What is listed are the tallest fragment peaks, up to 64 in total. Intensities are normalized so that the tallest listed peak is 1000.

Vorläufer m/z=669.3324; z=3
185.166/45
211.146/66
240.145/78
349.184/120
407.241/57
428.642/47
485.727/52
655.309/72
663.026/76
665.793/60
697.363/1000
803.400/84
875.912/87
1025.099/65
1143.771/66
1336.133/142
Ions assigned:
- 349.184: y3
- 655.309: y12 2+
- 697.363: b7
Ranked matches: {"(-17.03)-QGALSRTTASTQMNVQSSR": "tentative"}
Neutral mass: 2004.975 Da

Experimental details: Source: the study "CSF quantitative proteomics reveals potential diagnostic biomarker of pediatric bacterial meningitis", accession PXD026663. Species of origin: Homo sapiens. Conditions of this sample: material: cerebrospinal fluid. Protease: trypsin. Data acquired on Q Exactive. Processing: isotope clusters collapsed and converted to charge 1; other peaks left as measured.